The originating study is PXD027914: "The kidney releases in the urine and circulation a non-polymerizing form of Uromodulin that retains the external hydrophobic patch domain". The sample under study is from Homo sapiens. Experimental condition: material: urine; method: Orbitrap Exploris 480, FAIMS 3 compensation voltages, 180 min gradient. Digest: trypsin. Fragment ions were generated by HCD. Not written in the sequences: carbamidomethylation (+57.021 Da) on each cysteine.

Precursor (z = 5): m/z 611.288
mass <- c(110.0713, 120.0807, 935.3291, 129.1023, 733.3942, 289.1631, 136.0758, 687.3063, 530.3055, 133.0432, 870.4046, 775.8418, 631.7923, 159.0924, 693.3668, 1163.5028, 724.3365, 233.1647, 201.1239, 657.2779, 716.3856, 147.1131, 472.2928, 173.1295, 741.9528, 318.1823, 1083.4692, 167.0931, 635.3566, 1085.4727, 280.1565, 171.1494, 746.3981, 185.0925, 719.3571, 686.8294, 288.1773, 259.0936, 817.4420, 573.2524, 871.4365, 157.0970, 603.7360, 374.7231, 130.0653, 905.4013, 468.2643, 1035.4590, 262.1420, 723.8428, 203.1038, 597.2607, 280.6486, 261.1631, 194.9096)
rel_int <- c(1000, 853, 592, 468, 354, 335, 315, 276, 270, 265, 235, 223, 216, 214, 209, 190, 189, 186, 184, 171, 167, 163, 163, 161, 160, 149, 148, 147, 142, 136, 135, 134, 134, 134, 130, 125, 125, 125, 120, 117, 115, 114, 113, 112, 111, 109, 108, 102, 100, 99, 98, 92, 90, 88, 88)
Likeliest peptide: KFPVFNPATEEELCQVEEGDKEDVDK - 90%
Mods: only the fixed ones
Monoisotopic mass: 3051.4019 Da
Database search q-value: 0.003
Protein match: Aldehyde dehydrogenase 1A1 (ALDH1A1, P00352)
Matched peaks:
147.1131 → y1
262.1420 → y2
1163.5028 → y10
631.7923 → y11(2+)
775.8418 → y13(2+)
472.2928 → b4
733.3942 → b6
129.1023 → y1-H2O
573.2524 → y10-H2O(2+)
687.3063 → y12-NH3(2+)
716.3856 → b6-NH3
686.8294 → b12-NH3(2+)
657.2779 → int. PATEEE
120.0807 → F immonium
133.0432 → C(cam) immonium